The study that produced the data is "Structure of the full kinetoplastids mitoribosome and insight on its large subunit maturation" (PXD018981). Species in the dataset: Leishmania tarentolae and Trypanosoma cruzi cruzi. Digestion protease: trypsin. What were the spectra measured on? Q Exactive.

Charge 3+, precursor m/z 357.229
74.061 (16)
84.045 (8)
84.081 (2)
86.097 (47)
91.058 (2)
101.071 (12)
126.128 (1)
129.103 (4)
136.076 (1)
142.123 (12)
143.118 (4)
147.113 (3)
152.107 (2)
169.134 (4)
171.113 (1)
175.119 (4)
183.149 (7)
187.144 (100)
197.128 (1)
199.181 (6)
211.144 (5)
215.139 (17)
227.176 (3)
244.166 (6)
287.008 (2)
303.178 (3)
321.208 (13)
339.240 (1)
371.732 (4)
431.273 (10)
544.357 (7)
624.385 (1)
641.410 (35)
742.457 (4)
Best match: TIITPLKQR
Probability correct: 0.99
Runners-up: n/a
Molecular formula: C48H88N14O13
Calculated mass: 1068.6655 Da
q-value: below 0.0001
From protein: Uncharacterized protein (LtaPh_0100600, A0A640K7S3)
Protein's organism: Leishmania tarentolae
Fragment assignments:
175.119  y1+
303.178  y2+
431.273  y3+
544.357  y4+
641.410  y5+
321.208  y5++
742.457  y6+
371.732  y6++
215.139  b2+
624.385  y5-NH3+
197.128  b2-H2O+
74.061  a1+
187.144  a2+
183.149  internal-PL-CO
199.181  internal-II-CO
211.144  internal-PL
227.176  internal-II
339.240  internal-PLK
84.045  imm. Q-NH3
84.081  imm. K-NH3
86.097  imm. L/I
101.071  imm. Q